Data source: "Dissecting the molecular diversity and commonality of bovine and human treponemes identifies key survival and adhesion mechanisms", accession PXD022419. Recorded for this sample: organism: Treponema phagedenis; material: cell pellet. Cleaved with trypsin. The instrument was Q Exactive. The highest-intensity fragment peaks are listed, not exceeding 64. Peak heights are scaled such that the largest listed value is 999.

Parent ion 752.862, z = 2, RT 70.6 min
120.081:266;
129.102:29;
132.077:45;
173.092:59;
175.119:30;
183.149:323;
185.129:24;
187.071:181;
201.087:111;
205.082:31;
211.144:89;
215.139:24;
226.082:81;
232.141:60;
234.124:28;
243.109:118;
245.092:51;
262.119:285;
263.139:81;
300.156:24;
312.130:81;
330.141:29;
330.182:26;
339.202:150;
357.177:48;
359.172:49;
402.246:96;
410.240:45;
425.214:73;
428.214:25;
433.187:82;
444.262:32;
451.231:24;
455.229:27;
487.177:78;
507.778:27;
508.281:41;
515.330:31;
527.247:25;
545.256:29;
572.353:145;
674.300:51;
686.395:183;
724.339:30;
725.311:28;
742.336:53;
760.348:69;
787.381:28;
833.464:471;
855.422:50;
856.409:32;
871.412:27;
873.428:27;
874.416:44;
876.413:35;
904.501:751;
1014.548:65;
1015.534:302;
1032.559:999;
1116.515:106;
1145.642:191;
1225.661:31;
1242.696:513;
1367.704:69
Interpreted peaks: y2 +EG at 205.082, b2 +NQ at 243.109, b3 +S at 330.141, b7 at 760.348, b8 +L at 873.428, b10 +NE at 1116.515, y2-H2O at 187.071, b2-NH3 at 226.082, b3-H2O at 312.130, b4-H2O at 425.214, b5-NH3 at 527.247, b7-H2O at 742.336, b8-H2O at 855.422, b8-NH3 at 856.409
Putative peptide: NQSITDTLNELAEG, probability 0.90
Modified residues: none
Elemental formula: C61H101N17O27
Calculated monoisotopic mass: 1503.7053 Da
Share of listed intensity explained: 13%
Bonds covered: 6 of 13
Precursor neutral mass: 1503.709 Da
Further peaks fit a co-eluting peptide: FNPIQAFNGLGIGR, 2+, precursor 752.41. Ions: y1 at 175.119, y2 at 232.141, b2 at 262.119, b3 at 359.172, y4 at 402.246, y5 at 515.330, y6 at 572.353, y7 at 686.395, y8 at 833.464, y9 at 904.501, y10 at 1032.559, y11 at 1145.642, y12 at 1242.696